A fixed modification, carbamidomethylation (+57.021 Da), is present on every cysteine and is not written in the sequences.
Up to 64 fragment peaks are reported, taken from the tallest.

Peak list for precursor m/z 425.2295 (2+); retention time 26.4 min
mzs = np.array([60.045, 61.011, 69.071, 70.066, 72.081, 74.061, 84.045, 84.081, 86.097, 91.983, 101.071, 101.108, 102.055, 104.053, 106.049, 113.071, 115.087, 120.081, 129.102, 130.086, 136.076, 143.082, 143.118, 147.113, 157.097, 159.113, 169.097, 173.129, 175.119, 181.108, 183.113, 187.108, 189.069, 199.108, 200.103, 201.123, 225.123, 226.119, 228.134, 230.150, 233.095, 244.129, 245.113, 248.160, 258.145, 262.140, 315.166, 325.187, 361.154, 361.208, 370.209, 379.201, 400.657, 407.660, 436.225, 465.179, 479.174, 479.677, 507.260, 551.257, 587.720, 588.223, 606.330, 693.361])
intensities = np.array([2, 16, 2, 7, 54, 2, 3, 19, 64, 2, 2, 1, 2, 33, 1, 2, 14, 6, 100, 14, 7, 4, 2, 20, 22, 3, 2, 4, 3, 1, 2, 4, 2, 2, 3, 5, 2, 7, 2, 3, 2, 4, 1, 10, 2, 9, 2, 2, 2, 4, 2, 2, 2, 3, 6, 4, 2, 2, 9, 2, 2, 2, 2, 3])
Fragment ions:
147.113: y1 +K
248.160: y2 +T
379.201: y3 +M
436.225: y4 +G
507.260: y5 +A
606.330: y6 +V
693.361: y7 +S
157.097: b1 +[+43.0058]-I
244.129: b2 +S
130.086: y1-NH3
230.150: y2-H2O
226.119: b2-H2O
325.187: b3-H2O
129.102: a1
159.113: internal SV-CO
169.097: internal SV-H2O
187.108: internal SV
189.069: internal GM
228.134: internal VAG
233.095: internal MT
258.145: internal SVA
315.166: internal SVAG
361.154: internal AGMT
60.045: imm S
72.081: imm V
74.061: imm T
84.081: imm K-NH3
86.097: imm L/I
101.108: imm K
104.053: imm M
Rank 1: [+43.0058]-ISVAGMTK
Conf.: 0.90
Modified residues: carbamylation on the N-terminus | Molecular formula: C35H64N10O12S | Matched intensity: 76% | Backbone bonds with an ion: 7 of 7 | Measured neutral mass: 848.444 Da | Residues whose order the peaks leave open: none

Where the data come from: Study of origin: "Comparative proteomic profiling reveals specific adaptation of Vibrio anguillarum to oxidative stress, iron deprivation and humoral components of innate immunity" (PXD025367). The sample is from Vibrio anguillarum. The study examines how the fish pathogen Vibrio anguillarum adapts its proteome to conditions mimicking vibriosis: growth phase, oxidative stress, iron limitation and exposure to salmon serum (complement). Cell pellets and secretomes were profiled by label-free proteomics. Cultures in LB with 2% salt (LBs20) at 25°C harvested at several OD600 values or grown in M9va with salmon serum; pellet and secretome separated, bead homogenization, TCA precipitation, trypsin digestion, nanoLC-MS/MS on Ultimate 3000 with Q Exactive. Digestion was done with trypsin. Data were collected with HCD fragmentation on Q Exactive.